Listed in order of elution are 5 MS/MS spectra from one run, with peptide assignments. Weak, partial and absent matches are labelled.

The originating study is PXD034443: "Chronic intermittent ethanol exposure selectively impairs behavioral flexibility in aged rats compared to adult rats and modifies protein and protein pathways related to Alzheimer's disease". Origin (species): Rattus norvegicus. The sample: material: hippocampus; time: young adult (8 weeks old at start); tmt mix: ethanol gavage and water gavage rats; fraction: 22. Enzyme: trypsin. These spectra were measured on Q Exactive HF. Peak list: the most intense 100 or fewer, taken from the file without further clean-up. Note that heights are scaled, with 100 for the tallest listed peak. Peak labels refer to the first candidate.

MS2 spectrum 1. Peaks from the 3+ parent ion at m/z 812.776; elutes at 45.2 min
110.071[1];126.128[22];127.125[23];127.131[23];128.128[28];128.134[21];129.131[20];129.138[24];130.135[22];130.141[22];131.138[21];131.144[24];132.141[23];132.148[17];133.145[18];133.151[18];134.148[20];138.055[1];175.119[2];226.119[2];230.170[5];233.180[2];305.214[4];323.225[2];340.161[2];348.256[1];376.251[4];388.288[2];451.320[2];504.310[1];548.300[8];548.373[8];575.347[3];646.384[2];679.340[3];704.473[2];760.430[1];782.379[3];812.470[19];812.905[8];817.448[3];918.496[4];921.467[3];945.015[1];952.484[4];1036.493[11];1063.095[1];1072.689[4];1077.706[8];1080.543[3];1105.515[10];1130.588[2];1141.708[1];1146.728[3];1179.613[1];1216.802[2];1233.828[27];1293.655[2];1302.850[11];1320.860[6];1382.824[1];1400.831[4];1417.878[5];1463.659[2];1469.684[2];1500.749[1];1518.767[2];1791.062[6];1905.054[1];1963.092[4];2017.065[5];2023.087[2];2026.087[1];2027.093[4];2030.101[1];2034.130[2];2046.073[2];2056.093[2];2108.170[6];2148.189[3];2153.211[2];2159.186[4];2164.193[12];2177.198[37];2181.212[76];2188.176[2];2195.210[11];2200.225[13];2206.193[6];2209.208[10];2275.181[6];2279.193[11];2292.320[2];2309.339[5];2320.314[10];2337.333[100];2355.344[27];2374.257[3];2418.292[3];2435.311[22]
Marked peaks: 451.320 -> y(1) +K(tmtpro), 548.373 -> y(2) +P, 704.473 -> y(3) +R, 1233.828 -> y(5) +PK(tmtpro), 1400.831 -> y(6) +S(ph), 945.015 -> y(10)^2, 376.251 -> b(1) +(tmtpro)-A, 548.300 -> b(3) +GD, 679.340 -> b(4) +M, 921.467 -> b(6) +LE, 1036.493 -> b(7) +D, 1216.802 -> y(5)-17, 1302.850 -> y(6)-98, 1382.824 -> y(6)-18, 1417.878 -> y(7)-98, 1963.092 -> y(12)-98, 1105.515 -> b(8)-98, 348.256 -> a(1), 305.214 -> whole tag, 126.128 -> reporter ion, 127.125 -> reporter ion, 127.131 -> reporter ion, 128.128 -> reporter ion, 128.134 -> reporter ion, 129.131 -> reporter ion, 129.138 -> reporter ion, 130.135 -> reporter ion, 130.141 -> reporter ion, 131.138 -> reporter ion, 131.144 -> reporter ion, 132.141 -> reporter ion, 132.148 -> reporter ion, 133.145 -> reporter ion, 133.151 -> reporter ion, 134.148 -> reporter ion
Proposed sequence: (tmtpro)-AGDMLEDS(ph)PK(tmtpro)RPK(tmtpro) (confidence 0.99)

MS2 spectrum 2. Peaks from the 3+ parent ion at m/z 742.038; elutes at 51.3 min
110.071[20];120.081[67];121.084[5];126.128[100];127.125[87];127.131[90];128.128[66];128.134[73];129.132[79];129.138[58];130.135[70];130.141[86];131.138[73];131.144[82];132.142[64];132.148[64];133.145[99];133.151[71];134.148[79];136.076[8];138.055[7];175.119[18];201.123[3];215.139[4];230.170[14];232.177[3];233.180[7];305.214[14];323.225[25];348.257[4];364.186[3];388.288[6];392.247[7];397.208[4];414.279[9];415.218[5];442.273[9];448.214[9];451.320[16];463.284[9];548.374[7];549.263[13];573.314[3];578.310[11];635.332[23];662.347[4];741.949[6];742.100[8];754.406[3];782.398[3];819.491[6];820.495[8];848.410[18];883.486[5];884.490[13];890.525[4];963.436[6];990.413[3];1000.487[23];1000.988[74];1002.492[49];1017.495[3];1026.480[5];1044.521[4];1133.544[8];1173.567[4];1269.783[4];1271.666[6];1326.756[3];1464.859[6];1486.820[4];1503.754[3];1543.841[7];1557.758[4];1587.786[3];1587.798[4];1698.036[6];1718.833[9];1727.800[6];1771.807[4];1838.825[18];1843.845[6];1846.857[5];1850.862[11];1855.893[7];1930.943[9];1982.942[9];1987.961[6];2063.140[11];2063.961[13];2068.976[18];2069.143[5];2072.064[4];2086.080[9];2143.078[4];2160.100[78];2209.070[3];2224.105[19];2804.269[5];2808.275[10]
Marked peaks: 451.320 -> y(1) +K(tmtpro), 1044.521 -> y(6), 1173.567 -> y(7) +E, 442.273 -> b(1) +(tmtpro)-H, 573.314 -> b(2) +M, 1587.798 -> y(11)-64, 1718.833 -> y(12)-64, 414.279 -> a(1), 2224.105 -> precursor, 110.071 -> immonium H, 120.081 -> immonium F, 305.214 -> whole tag, 126.128 -> reporter ion, 127.125 -> reporter ion, 127.131 -> reporter ion, 128.128 -> reporter ion, 128.134 -> reporter ion, 129.132 -> reporter ion, 129.138 -> reporter ion, 130.135 -> reporter ion, 130.141 -> reporter ion, 131.138 -> reporter ion, 131.144 -> reporter ion, 132.142 -> reporter ion, 132.148 -> reporter ion, 133.145 -> reporter ion, 133.151 -> reporter ion, 134.148 -> reporter ion, 121.084 -> immonium F isotope
Proposed sequence: (tmtpro)-HMM(ox)AFIEQEANEK(tmtpro) with a sodium ion in place of a proton (+21.982 Da); the site is not settled (confidence 0.40)

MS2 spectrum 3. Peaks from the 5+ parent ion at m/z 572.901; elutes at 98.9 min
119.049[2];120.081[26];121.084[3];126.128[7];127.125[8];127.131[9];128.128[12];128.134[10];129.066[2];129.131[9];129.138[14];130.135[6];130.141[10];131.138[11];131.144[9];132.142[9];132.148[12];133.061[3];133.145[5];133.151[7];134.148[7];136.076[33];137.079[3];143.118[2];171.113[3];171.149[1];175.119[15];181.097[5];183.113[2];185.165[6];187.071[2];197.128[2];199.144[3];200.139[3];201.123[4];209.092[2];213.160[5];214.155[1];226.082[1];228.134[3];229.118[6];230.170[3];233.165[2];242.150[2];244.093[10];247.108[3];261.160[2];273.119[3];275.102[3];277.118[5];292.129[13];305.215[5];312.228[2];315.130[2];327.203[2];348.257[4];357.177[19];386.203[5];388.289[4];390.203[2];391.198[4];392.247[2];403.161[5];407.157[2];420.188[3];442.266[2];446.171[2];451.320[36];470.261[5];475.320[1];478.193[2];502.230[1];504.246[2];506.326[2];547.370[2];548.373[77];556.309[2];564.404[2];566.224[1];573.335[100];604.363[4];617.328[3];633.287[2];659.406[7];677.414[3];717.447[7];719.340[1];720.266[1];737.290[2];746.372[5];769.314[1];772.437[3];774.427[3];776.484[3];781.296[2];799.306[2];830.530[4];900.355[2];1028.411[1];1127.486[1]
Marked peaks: 451.320 -> y(1) +K(tmtpro), 548.373 -> y(2) +P, 677.414 -> y(3) +E, 776.484 -> y(4) +V, 229.118 -> b(2) +LD, 357.177 -> b(3) +Q, 470.261 -> b(4) +L, 617.328 -> b(5) +F, 746.372 -> b(6) +E, 659.406 -> y(3)-18, 201.123 -> a(2), 442.266 -> a(4), 171.149 -> internal-VV-28, 185.165 -> internal-VL-28, 187.071 -> internal-AD, 199.144 -> internal-VV, 200.139 -> internal-QV-28, 213.160 -> internal-VL, 214.155 -> internal-QL-28, 228.134 -> internal-QV, 233.165 -> internal-LF-28, 242.150 -> internal-QL, 244.093 -> internal-DQ, 261.160 -> internal-LF, 277.118 -> internal-FE, 292.129 -> internal-QY, 312.228 -> internal-VVL, 315.130 -> internal-ADQ, 327.203 -> internal-QVV, 390.203 -> internal-LFE, 391.198 -> internal-YQV, 407.157 -> internal-DQY, 420.188 -> internal-QYQ, 446.171 -> internal-MADQ, 478.193 -> internal-ADQY, 504.246 -> internal-DQLF, 120.081 -> immonium F, 136.076 -> immonium Y, 305.215 -> whole tag, 126.128 -> reporter ion, 127.125 -> reporter ion, 127.131 -> reporter ion, 128.128 -> reporter ion, 128.134 -> reporter ion, 129.131 -> reporter ion, 129.138 -> reporter ion, 130.135 -> reporter ion, 130.141 -> reporter ion, 131.138 -> reporter ion, 131.144 -> reporter ion, 132.142 -> reporter ion, 132.148 -> reporter ion, 133.145 -> reporter ion, 133.151 -> reporter ion, 134.148 -> reporter ion, 121.084 -> immonium F isotope, 137.079 -> immonium Y isotope
Proposed sequence: LDQLFEMADQYQYQVVLVEPK(tmtpro) (confidence 0.99)

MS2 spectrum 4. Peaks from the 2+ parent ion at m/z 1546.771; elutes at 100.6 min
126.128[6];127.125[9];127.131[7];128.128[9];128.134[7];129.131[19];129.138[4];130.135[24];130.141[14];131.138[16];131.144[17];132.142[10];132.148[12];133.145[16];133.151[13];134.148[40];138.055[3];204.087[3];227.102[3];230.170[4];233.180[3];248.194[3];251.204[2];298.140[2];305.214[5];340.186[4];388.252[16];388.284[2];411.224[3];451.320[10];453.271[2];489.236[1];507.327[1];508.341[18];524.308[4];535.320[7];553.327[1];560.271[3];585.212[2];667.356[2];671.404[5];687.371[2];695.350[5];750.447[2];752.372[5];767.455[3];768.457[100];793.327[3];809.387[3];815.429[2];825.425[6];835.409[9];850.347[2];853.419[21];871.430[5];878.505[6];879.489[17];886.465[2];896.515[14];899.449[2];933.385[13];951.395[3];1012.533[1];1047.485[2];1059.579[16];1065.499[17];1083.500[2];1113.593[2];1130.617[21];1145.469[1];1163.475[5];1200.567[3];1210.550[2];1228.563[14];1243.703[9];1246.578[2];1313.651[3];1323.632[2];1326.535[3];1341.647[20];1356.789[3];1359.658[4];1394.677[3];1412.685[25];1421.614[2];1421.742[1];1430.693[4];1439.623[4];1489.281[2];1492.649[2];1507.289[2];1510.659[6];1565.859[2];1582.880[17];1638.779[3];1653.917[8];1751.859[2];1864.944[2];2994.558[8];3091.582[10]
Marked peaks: 451.320 -> y(1) +K(tmtpro), 508.341 -> y(2) +G, 671.404 -> y(3) +Y, 768.457 -> y(4) +P, 896.515 -> y(5) +Q, 1059.579 -> y(6) +Y, 1130.617 -> y(7) +A, 1243.703 -> y(8) +I, 1356.789 -> y(9) +I, 1582.880 -> y(11) +PE, 1653.917 -> y(12) +A, 793.327 -> b(3) +(tmtpro)-T(ph)FC(cam), 850.347 -> b(4) +G, 951.395 -> b(5) +T, 1163.475 -> b(7) +PD, 1326.535 -> b(8) +Y, 1439.623 -> b(9) +I, 1510.659 -> b(10) +A, 750.447 -> y(4)-18, 879.489 -> y(5)-17, 1113.593 -> y(7)-17, 1565.859 -> y(11)-17, 535.320 -> b(2)-98, 695.350 -> b(3)-98, 752.372 -> b(4)-98, 853.419 -> b(5)-98, 933.385 -> b(5)-18, 1065.499 -> b(7)-98, 1145.469 -> b(7)-18, 1228.563 -> b(8)-98, 1341.647 -> b(9)-98, 1421.614 -> b(9)-18, 1412.685 -> b(10)-98, 1492.649 -> b(10)-18, 1638.779 -> b(12)-98, 1751.859 -> b(13)-98, 1864.944 -> b(14)-98, 227.102 -> internal-PE, 298.140 -> internal-APE, 340.186 -> internal-PEI, 411.224 -> internal-IAPE, 453.271 -> internal-PEII, 489.236 -> internal-PDYI, 524.308 -> internal-PEIIA, 560.271 -> internal-PDYIA, 687.371 -> internal-PEIIAY, 305.214 -> whole tag, 126.128 -> reporter ion, 127.125 -> reporter ion, 127.131 -> reporter ion, 128.128 -> reporter ion, 128.134 -> reporter ion, 129.131 -> reporter ion, 129.138 -> reporter ion, 130.135 -> reporter ion, 130.141 -> reporter ion, 131.138 -> reporter ion, 131.144 -> reporter ion, 132.142 -> reporter ion, 132.148 -> reporter ion, 133.145 -> reporter ion, 133.151 -> reporter ion, 134.148 -> reporter ion
Proposed sequence: (tmtpro)-T(ph)FC(cam)GTPDYIAPEIIAYQPYGK(tmtpro) (confidence 0.99)

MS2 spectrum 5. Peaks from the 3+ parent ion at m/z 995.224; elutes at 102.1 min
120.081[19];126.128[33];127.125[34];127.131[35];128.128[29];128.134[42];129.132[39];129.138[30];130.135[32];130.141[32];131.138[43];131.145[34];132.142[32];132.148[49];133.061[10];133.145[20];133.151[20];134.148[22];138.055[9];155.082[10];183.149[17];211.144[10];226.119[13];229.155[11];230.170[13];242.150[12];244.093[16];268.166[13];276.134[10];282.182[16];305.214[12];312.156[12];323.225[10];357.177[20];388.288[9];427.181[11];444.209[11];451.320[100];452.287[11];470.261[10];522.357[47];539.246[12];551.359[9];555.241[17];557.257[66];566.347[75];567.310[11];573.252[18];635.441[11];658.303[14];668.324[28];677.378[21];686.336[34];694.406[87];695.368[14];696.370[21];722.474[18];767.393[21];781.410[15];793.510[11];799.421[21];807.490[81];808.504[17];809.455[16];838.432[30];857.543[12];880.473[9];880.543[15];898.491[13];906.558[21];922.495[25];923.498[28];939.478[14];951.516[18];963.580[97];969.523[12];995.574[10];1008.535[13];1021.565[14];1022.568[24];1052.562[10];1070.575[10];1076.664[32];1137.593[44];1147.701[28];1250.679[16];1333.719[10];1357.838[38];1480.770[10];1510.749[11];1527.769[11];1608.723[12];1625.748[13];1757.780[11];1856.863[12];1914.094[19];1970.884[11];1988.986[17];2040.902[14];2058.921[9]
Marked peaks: 451.320 -> y(1) +K(tmtpro), 566.347 -> y(2) +D, 694.406 -> y(3) +Q, 807.490 -> y(4) +L, 906.558 -> y(5) +V, 963.580 -> y(6) +G, 1076.664 -> y(7) +L, 1147.701 -> y(8) +A, 1357.838 -> y(10) +PI, 1914.094 -> y(16), 573.252 -> b(5), 686.336 -> b(6) +I, 799.421 -> b(7) +I, 898.491 -> b(8) +V, 969.523 -> b(9) +A, 1070.575 -> b(10) +T, 677.378 -> y(3)-17, 312.156 -> b(3)-18, 427.181 -> b(4)-18, 555.241 -> b(5)-18, 668.324 -> b(6)-18, 781.410 -> b(7)-18, 880.473 -> b(8)-18, 951.516 -> b(9)-18, 1052.562 -> b(10)-18, 155.082 -> internal-PG, 183.149 -> internal-PI-28, 211.144 -> internal-PI, 242.150 -> internal-QI, 244.093 -> internal-DQ, 268.166 -> internal-PGL, 282.182 -> internal-PIA, 357.177 -> internal-LDQ, 444.209 -> internal-SLDQ, 452.287 -> internal-PIALG, 470.261 -> internal-LDQI, 551.359 -> internal-PIALGV, 557.257 -> internal-PGLSSD, 305.214 -> whole tag, 126.128 -> reporter ion, 127.125 -> reporter ion, 127.131 -> reporter ion, 128.128 -> reporter ion, 128.134 -> reporter ion, 129.132 -> reporter ion, 129.138 -> reporter ion, 130.135 -> reporter ion, 130.141 -> reporter ion, 131.138 -> reporter ion, 131.145 -> reporter ion, 132.142 -> reporter ion, 132.148 -> reporter ion, 133.145 -> reporter ion, 133.151 -> reporter ion, 134.148 -> reporter ion
Proposed sequence: ESLDQIIVATPGLSSDPIALGVLQDK(tmtpro) (confidence 0.99)